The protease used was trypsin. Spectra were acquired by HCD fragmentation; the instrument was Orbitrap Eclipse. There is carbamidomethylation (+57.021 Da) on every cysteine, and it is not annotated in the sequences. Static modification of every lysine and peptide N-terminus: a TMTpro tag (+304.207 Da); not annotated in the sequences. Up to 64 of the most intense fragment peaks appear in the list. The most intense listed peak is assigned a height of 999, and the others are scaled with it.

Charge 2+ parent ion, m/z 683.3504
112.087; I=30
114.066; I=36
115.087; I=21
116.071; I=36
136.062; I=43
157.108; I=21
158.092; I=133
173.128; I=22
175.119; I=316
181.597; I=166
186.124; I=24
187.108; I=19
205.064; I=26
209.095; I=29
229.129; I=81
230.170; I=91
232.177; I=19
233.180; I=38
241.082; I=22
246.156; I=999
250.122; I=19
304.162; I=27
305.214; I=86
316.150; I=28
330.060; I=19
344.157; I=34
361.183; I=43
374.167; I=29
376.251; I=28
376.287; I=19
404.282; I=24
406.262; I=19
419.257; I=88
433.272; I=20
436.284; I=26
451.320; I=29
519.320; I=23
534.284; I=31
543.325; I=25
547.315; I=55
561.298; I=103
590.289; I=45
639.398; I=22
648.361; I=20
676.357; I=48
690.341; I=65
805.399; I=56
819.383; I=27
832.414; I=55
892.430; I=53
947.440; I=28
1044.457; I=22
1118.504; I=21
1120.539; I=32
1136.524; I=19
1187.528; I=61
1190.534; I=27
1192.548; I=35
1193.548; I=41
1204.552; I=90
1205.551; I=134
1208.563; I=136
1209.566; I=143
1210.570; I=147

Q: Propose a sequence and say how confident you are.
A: NQEESIDAR [secure, 99%]

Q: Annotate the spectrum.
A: 112.087 -> imm. R-NH3, 157.108 -> y1-H2O, 158.092 -> y1-NH3, 175.119 -> y1, 229.129 -> y2-NH3, 246.156 -> y2, 305.214 -> intact tag, 316.150 -> int(SID), 344.157 -> y3-NH3, 361.183 -> y3, 419.257 -> b1, 519.320 -> a2, 547.315 -> b2, 561.298 -> y5, 648.361 -> a3, 676.357 -> b3, 690.341 -> y6, 805.399 -> b4, 819.383 -> y7, 892.430 -> b5, 947.440 -> y8, 1120.539 -> b7

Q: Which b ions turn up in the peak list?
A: b1, b2, b3, b4, b5 and b7.

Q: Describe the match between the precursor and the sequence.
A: Compared with the calculated m/z (683.3501), the error amounts to +0.4 ppm.

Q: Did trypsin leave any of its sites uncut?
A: Missed cleavages: none.